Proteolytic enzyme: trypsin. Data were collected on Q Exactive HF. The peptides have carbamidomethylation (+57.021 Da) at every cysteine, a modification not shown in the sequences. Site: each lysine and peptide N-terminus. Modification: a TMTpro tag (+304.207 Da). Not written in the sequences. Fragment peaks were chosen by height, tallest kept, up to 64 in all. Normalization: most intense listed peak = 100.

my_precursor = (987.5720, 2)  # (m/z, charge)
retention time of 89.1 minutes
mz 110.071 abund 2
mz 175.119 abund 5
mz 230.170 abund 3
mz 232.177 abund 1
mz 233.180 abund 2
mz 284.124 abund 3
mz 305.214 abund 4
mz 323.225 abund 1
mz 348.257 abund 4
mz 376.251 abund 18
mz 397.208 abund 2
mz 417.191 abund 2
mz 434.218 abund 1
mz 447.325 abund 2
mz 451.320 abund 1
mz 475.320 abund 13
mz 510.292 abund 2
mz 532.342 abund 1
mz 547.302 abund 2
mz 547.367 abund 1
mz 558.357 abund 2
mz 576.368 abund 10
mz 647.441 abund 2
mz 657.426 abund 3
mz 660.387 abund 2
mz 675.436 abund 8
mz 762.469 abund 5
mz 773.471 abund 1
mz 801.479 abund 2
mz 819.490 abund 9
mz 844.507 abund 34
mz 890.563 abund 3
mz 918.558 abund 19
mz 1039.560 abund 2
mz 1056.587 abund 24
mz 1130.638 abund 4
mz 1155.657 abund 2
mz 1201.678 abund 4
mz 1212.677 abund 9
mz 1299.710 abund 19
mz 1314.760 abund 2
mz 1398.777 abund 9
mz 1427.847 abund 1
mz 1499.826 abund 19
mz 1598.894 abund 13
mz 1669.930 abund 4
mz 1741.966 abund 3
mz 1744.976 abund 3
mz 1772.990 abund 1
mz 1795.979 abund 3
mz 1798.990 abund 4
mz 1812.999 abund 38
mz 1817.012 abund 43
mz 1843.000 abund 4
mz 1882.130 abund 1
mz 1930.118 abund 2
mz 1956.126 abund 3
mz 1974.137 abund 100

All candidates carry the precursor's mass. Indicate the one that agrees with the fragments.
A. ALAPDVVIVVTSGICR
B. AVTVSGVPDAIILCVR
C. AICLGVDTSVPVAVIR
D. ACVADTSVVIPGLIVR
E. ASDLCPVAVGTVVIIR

Select B (AVTVSGVPDAIILCVR).

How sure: very high
Peak labels: 175.12 y1+, 284.12 internal PDA, 305.21 cleaved tag, 348.26 a1+, 376.25 b1+, 397.21 internal PDAI, 417.19 y3-NH3+, 434.22 y3+, 447.33 a2+, 475.32 b2+, 510.29 internal PDAII, 547.30 y4+, 558.36 b3-H2O+, 576.37 b3+, 647.44 a4+, 657.43 b4-H2O+, 660.39 y5+, 675.44 b4+, 762.47 b5+, 773.47 y6+, 801.48 b6-H2O+, 819.49 b6+, 844.51 y7+, 890.56 a7+, 918.56 b7+, 1039.56 y9-NH3+, 1056.59 y9+, 1130.64 b9+, 1155.66 y10+, 1201.68 b10+, 1212.68 y11+, 1299.71 y12+, 1314.76 b11+, 1398.78 y13+, 1427.85 b12+, 1499.83 y14+, 1598.89 y15+, 1974.14 parent+